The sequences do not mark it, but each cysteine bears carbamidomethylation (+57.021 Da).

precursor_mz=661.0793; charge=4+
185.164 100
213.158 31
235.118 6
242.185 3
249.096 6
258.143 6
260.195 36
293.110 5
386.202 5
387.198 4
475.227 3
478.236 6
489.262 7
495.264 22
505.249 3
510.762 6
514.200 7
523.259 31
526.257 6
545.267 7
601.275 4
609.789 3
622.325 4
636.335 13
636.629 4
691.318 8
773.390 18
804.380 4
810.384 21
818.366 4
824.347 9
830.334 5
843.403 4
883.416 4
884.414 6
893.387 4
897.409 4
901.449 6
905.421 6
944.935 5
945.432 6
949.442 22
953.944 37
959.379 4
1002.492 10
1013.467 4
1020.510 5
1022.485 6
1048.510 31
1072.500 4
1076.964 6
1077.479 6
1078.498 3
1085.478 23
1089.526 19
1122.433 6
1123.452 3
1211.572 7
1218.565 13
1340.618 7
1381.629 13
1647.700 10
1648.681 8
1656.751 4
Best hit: LVSGIQHPGSAGGVYESTQHFNDIK
Est. probability: 99%
PTMs: none
Chemical formula: C116H177N33O38
Mass error: -1.9 ppm
Explained intensity: 61%
Taxon: Canis lupus
Observed mass: 2640.288 Da
Stretches of unproven order: S3-H7, G9-V14, N22-D23, I24-K25
Annotated peaks:
  260.20 y2
  489.26 y4
  636.34 y5
  773.39 y6
  387.20 y6^2
  901.45 y7
  1002.49 y8
  1089.53 y9
  545.27 y9^2
  1218.57 y10
  609.79 y10^2
  1381.63 y11
  691.32 y11^2
  905.42 y17^2
  953.94 y18^2
  810.38 y23^3
  843.40 y24^3
  213.16 b2
  242.19 y2-18
  884.41 y7-17
  1072.50 y9-17
  601.28 y10-17^2
  944.94 y18-18^2
  945.43 y18-17^2
  1013.47 y19-18^2
  622.33 b14-17^2
  185.16 a2
  235.12 internal HP
  258.14 internal SGI
  293.11 internal YE
  386.20 internal SGIQ
  514.20 internal HFND

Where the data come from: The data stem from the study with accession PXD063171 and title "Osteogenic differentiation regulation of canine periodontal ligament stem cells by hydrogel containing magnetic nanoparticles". This sample is of Canis lupus lupus origin. Proteins extracted in urea/TEAB with protease inhibitor (EasyPep kit), reduced with TCEP, alkylated with iodoacetamide, digested 3 h, cleaned up, dried and resuspended in 0.1% formic acid; analysed on a Q Exactive. Conditions of this sample: material: periodontal ligament stem cells. Digestion of the proteins employed trypsin. Instrument = Q Exactive.